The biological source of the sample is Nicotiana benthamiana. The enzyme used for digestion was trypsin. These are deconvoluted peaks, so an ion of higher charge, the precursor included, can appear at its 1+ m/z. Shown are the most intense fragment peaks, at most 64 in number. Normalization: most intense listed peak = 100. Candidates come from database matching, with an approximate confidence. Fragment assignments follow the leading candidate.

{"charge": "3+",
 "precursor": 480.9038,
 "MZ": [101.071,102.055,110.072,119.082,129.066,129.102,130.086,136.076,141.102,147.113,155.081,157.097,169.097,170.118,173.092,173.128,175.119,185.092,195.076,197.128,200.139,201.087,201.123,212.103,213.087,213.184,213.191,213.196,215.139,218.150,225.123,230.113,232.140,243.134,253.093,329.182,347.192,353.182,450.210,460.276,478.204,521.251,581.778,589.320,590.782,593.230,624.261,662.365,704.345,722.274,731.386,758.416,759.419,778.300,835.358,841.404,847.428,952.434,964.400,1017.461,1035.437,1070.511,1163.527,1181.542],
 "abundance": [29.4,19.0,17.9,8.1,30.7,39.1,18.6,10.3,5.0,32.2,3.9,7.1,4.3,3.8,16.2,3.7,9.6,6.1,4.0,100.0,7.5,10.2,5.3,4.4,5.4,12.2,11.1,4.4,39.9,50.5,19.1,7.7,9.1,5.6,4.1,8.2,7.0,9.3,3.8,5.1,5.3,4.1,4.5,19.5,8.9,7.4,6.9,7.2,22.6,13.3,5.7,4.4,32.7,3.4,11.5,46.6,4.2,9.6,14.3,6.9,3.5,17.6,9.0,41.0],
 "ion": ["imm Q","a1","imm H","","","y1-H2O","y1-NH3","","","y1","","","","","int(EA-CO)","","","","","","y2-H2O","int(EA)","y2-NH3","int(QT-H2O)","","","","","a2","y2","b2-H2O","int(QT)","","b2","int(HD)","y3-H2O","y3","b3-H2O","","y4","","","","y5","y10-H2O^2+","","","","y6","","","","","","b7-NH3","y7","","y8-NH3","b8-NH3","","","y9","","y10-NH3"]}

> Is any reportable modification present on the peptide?
No modifications to list.

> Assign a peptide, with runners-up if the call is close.
1. EIQTQHDELEAK | 99%

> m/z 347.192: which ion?
The identity of the m/z 347.192 peak is y3: the last 3 residues (EAK), charge 1+.

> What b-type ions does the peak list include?
b2.

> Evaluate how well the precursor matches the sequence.
The deviation from the calculated m/z of 480.9037 is +0.2 ppm.